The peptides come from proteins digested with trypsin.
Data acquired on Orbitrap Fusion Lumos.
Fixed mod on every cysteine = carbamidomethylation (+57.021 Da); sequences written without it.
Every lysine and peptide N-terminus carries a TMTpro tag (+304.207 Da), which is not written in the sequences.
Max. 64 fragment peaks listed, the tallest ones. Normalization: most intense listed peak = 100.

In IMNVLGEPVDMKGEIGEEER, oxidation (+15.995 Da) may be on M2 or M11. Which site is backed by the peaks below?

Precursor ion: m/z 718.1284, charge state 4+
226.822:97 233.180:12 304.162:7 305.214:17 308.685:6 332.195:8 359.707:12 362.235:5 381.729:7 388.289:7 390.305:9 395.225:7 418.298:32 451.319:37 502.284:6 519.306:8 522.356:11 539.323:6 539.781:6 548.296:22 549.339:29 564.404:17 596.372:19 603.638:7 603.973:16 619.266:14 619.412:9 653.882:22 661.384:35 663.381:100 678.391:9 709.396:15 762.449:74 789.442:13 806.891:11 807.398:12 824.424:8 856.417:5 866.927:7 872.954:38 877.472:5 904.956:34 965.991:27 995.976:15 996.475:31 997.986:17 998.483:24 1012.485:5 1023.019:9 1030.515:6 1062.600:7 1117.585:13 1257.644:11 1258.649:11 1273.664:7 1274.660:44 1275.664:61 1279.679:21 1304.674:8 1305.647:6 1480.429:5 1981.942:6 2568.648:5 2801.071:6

The site is M11, that is, IMNVLGEPVDM[Oxidation]KGEIGEEER. Putting the modification on M11 matches b3+ at 663.381, b4+ at 762.449 and y13++ at 904.956; putting it on M2 does not.

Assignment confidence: confident
Fragment annotation:
* 304.16 = y2+
* 305.21 = tag ion
* 390.31 = a1+
* 418.30 = b1+
* 549.34 = b2+
* 603.64 = y13+++
* 619.27 = y5+
* 663.38 = b3+
* 762.45 = b4+
* 806.89 = y11++
* 807.40 = y11++ iso1
* 872.95 = y13-CH4SO++
* 904.96 = y13++
* 965.99 = y15-CH4SO++
* 997.99 = y15++
* 998.48 = y15++ iso1
* 1274.66 = b18-H2O++